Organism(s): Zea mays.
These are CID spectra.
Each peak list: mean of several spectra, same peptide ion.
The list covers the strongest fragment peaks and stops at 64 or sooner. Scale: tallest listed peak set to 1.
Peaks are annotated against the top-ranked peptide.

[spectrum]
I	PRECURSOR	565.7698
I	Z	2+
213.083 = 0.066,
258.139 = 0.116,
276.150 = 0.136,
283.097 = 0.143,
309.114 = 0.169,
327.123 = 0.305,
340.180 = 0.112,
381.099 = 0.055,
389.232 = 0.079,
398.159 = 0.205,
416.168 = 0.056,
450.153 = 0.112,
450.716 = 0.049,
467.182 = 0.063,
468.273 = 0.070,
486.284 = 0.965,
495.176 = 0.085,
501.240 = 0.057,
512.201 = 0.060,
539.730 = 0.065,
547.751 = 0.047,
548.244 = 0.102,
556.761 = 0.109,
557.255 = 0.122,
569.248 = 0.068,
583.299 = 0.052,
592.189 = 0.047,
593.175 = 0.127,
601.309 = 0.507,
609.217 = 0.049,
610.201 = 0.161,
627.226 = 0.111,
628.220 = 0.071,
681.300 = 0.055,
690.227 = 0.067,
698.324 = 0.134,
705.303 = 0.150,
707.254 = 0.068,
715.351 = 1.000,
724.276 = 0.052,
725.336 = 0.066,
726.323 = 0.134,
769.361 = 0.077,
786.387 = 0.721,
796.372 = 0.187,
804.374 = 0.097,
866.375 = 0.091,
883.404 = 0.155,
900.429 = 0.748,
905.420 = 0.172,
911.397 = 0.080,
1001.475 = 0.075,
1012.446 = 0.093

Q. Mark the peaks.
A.
276.15: y2 +EK
389.23: y3 +L
486.28: y4 +P
601.31: y5 +D
715.35: y6 +N
786.39: y7 +A
900.43: y8 +N
450.72: y8++
1001.48: y9 +T
501.24: y9++
416.17: b4
258.14: y2-H2O
468.27: y4-H2O
583.30: y5-H2O
698.32: y6-NH3
769.36: y7-NH3
883.40: y8-NH3
213.08: b2-H2O
327.12: b3-H2O
398.16: b4-H2O
512.20: b5-H2O
627.23: b6-H2O
724.28: b7-H2O
556.76: p-H2O++
340.18: internal PLE
557.26: p-H2O++ isotope
628.22: b6-H2O isotope

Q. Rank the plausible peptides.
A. {"ETNANDPLEK": "99%"}

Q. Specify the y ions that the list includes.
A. y2, y3, y4, y5, y6, y7, y8 and y9.

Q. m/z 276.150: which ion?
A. Assignment for m/z 276.150: y2, i.e. the last 2 residues (EK), charge 1+.

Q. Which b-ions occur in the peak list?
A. b4.